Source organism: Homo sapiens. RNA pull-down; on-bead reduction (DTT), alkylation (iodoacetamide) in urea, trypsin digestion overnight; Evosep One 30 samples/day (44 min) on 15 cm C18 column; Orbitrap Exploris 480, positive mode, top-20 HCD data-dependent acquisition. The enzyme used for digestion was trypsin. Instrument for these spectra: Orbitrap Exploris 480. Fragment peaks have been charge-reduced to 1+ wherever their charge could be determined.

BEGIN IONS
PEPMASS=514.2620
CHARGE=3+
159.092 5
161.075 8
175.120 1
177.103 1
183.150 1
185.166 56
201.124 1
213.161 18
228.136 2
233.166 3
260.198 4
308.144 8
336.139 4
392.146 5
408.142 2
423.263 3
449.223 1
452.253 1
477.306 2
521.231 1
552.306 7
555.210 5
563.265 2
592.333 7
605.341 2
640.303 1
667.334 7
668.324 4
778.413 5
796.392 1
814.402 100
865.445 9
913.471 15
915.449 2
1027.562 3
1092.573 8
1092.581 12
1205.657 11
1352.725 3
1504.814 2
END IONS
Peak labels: 477.306 -> y4; 592.333 -> y5 +D; 778.413 -> y6 +W; 865.445 -> y7 +S; 1092.573 -> y10 +GGL; 1205.657 -> y11 +I; 1352.725 -> y12 +F; 336.139 -> b2 +(cam)-MF; 449.223 -> b3 +I; 563.265 -> b5 +GG; 161.075 -> a1; 308.144 -> a2; 228.136 -> int. IGG; 159.092 -> W immonium
Match: (cam)-MFIGGLSWDTTKK (favoured); alternatively M(cam)FIGGLSWDTTKK (outside chance)
Source protein: Heterogeneous nuclear ribonucleoprotein D0 (HNRNPD, Q14103); Location: 99-111; Taxon: Homo sapiens; Neutral mass: 1539.764 Da